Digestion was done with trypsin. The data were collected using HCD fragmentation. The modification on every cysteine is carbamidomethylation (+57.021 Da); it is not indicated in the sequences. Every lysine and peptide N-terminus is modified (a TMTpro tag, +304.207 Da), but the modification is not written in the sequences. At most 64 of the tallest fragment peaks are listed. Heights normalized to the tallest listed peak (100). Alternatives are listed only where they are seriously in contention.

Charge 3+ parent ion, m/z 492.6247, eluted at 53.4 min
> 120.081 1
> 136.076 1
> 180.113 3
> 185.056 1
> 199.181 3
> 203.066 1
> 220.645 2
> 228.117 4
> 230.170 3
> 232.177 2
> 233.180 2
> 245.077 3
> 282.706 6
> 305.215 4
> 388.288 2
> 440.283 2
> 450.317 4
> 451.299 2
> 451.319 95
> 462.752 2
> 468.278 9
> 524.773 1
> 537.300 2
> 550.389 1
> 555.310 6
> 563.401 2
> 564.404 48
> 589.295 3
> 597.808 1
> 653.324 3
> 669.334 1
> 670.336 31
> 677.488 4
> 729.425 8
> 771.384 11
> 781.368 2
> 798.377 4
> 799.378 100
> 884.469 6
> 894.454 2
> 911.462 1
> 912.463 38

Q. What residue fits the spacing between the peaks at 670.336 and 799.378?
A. Difference 129.042, in line with glutamate (E) (residue mass 129.043).

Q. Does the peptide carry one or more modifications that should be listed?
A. No, none to report.

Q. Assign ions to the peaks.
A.
451.319,y1 +K
564.404,y2 +L
282.706,y2++
677.488,y3 +L
468.278,b1 +Y
555.310,b2 +S
670.336,b3 +D
799.378,b4 +E
912.463,b5 +L
537.300,b2-H2O
781.368,b4-H2O
894.454,b5-H2O
440.283,a1
771.384,a4
884.469,a5
185.056,int. SD-H2O
203.066,int. SD
245.077,int. DE
136.076,immonium Y
305.215,cleaved tag

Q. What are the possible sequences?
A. YSDELLK 98%

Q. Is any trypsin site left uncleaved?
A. None were missed.